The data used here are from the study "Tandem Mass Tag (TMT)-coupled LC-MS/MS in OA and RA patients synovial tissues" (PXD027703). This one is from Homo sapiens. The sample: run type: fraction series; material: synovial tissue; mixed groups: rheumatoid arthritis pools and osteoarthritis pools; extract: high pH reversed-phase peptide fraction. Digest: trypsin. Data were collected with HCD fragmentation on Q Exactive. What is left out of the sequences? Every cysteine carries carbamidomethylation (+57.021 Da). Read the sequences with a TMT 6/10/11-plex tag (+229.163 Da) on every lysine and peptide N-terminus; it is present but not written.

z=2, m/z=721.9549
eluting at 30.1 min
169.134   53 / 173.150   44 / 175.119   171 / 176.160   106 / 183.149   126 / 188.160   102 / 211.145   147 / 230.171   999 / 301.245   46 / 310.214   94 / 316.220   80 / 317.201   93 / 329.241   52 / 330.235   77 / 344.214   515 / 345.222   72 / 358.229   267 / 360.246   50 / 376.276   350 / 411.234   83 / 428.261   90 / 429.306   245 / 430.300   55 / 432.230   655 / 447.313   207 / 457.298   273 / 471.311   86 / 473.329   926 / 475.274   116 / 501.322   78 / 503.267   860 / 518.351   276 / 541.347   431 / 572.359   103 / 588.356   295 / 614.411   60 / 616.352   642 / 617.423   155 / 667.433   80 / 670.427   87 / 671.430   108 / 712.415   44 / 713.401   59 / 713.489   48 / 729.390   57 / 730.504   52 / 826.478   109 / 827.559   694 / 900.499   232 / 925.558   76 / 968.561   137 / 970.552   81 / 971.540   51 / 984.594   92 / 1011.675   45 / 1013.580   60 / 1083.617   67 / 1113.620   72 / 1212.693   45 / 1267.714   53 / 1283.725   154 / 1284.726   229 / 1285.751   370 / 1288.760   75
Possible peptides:
  SDAIPIVAAK, 99%
Elemental formula: C60[13C]8H117N13[15N]2O18
Monoisotopic mass: 1441.8910 Da
Share of listed intensity explained: 49%
Bond coverage: 9 of 9
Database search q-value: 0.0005
Protein: Nebulin (NEB, P20929)
Organism: Homo sapiens
Fragment ions: whole tag 230.171 | internal-PIV 310.214 | b1 317.201 | y1 376.276 | y2-H2O 429.306 | b2 432.230 | y2 447.313 | a3 475.274 | y3-NH3 501.322 | b3 503.267 | y3 518.351 | a4 588.356 | b4 616.352 | y4 617.423 | b5 713.401 | y5 730.504 | y6 827.559 | b7 925.558 | y8 1011.675